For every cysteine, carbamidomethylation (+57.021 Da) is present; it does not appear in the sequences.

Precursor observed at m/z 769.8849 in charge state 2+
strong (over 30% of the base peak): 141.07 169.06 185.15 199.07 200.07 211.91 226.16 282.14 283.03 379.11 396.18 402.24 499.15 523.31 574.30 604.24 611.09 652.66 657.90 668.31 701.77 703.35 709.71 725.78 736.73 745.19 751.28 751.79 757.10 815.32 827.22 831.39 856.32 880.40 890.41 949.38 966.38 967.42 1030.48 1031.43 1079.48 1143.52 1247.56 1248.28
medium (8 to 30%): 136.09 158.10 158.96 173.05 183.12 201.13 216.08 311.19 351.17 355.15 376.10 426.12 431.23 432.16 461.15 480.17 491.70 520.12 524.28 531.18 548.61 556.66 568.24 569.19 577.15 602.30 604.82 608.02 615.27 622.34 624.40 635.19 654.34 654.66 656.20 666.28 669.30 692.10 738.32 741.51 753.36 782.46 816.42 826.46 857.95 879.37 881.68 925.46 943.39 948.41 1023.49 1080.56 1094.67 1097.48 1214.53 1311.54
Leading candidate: INPALSQFGTTM[Oxidation]SR
Confidence: fairly confident
PTMs: oxidation on M12 | Calculated mass: 1537.7559 Da | Precursor mass error: -0.4 ppm | Intensity explained: 17% | Bonds covered: 7 of 13 | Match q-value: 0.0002 | Source protein: Aminotransferase (Tery_3688, Q10YC5)
Explained peaks:
mz,ion
158.10,y1-NH3
200.07,a2
396.18,b4
568.24,a6
608.02,y11 2+
668.31,y6
669.30,y6 iso1
815.32,y7
816.42,y7 iso1
943.39,y8
1030.48,y9
1031.43,y9 iso1
1143.52,y10
1214.53,y11
1311.54,y12

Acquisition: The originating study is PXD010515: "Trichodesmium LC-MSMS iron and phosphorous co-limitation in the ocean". Biological source: Trichodesmium erythraeum IMS101. Experimental condition: strain: IMS101. Proteins were digested with trypsin. Data were collected on Orbitrap Fusion. MS2 resolution: low (0.5 m/z tolerance).